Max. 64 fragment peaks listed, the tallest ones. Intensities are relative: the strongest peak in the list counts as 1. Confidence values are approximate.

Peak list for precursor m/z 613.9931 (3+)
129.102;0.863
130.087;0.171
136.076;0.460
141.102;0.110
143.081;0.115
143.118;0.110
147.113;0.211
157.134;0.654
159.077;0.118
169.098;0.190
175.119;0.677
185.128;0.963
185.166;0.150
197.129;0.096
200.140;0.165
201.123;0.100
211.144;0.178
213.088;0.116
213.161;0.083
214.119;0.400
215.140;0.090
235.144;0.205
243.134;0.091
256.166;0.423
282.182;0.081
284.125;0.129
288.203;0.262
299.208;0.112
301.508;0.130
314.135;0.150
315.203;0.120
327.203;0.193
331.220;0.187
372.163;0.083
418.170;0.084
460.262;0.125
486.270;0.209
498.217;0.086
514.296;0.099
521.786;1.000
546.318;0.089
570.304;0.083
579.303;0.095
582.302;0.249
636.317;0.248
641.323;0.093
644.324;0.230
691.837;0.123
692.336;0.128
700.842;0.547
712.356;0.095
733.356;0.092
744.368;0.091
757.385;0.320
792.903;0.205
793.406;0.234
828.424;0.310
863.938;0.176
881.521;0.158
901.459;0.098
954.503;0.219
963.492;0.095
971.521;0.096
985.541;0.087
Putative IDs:
1. LAAALENDAPLTAEERR (99%)
Mods: none | Elemental formula: C77H130N24O28 | Theoretical neutral mass: 1838.9486 Da | Error: +4.8 ppm
Peak assignments: 141.102: internal-AP-CO, 143.081: internal-AA, 157.134: a2, 169.098: internal-AP, 175.119: y1, 185.128: b2, 197.129: internal-LT-H2O, 211.144: internal-PL, 214.119: internal-AAA, 215.140: internal-LT, 243.134: internal-LE, 256.166: b3, 282.182: internal-APL, 284.125: internal-DAP, 299.208: a4, 327.203: b4, 331.220: y2, 460.262: y3, 486.270: y8^2+, 521.786: y9^2+, 579.303: y10^2+, 636.317: y11^2+, 691.837: y12-H2O^2+, 692.336: y12-NH3^2+, 700.842: y12^2+, 744.368: y6-NH3, 757.385: y13^2+, 792.903: y14^2+, 793.406: y14^2+ M+1, 828.424: y15^2+, 863.938: y16^2+, 954.503: y8-NH3, 971.521: y8

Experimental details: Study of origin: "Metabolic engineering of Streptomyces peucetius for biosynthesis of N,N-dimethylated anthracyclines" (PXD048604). The sample comes from Streptomyces peucetius subsp. caesius. Proteolytic enzyme: trypsin. MS instrument: Q Exactive HF | fragmentation: HCD.